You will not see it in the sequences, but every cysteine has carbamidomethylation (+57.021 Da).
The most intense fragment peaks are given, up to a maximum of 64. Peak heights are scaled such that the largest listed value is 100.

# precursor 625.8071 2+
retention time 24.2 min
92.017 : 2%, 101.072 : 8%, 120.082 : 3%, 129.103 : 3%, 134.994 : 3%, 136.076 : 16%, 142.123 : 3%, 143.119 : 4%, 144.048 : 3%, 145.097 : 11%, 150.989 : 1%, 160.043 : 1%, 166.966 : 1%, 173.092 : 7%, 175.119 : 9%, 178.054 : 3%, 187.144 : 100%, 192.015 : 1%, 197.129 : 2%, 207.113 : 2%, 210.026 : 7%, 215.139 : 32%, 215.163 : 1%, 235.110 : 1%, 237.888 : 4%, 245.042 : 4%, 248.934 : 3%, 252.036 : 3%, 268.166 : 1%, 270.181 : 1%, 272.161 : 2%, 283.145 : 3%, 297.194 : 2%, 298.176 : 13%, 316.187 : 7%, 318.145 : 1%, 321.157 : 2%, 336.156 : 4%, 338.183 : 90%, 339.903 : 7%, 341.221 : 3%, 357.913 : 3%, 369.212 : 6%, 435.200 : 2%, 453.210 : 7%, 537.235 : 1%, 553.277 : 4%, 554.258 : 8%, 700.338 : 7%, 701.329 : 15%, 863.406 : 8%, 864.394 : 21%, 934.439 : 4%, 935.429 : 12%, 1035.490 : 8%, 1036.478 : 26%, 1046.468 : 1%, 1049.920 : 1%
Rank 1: TLTAYFTN(deam)YR, probability 99%
Chemical formula: C58H83N13O18
Calculated monoisotopic mass: 1249.5979 Da
Explained intensity: 79%
Backbone bonds with an ion: 8 of 9
Matched peaks: F immonium = 120.082; Y immonium = 136.076; TA-CO internal = 145.097; TA internal = 173.092; y1 = 175.119; a2 = 187.144; b2-H2O = 197.129; AY-CO internal = 207.113; b2 = 215.139; AY internal = 235.110; b3-H2O = 298.176; b3 = 316.187; TAY-H2O internal = 318.145; y2-NH3 = 321.157; TAY internal = 336.156; y2 = 338.183; b4-H2O = 369.212; y3-H2O = 435.200; y3 = 453.210; y4-NH3 = 537.235; y4 = 554.258; y5 = 701.329; y6 = 864.394; y7 = 935.429; y8 = 1036.478

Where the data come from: Digestion enzyme: trypsin. MS/MS on Q Exactive HF, fragmentation by HCD.